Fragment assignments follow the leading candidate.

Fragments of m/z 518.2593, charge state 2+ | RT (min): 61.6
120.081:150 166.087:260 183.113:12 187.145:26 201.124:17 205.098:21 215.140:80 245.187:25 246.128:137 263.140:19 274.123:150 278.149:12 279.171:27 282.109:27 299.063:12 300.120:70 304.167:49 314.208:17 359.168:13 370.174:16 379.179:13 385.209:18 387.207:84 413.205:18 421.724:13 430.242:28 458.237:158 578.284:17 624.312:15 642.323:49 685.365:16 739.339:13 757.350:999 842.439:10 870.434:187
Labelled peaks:
* 166.09 = y1
* 279.17 = y2
* 578.28 = y5
* 359.17 = b3
* 458.24 = b4
* 278.15 = b5²⁺
* 642.32 = b6
* 757.35 = b7
* 379.18 = b7²⁺
* 870.43 = b8
* 624.31 = b6-H2O
* 739.34 = b7-H2O
* 370.17 = b7-H2O²⁺
* 430.24 = a4
* 842.44 = a8
* 282.11 = internal PSD-H2O
* 300.12 = internal PSD
* 413.21 = internal PSDI
* 120.08 = imm. F
Potential peptides: {"DRSVPSDIF": "99%"}
Monoisotopic mass: 1034.5033 Da
Precursor mass error: +0.7 ppm
Cleavages seen: 6 of 8
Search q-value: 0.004
Precursor neutral mass: 1034.504 Da

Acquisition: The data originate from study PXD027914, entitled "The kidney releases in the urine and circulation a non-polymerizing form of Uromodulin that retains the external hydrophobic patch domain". The sample analysed here came from Homo sapiens. Protease: chymotrypsin. Peptides were fragmented with HCD.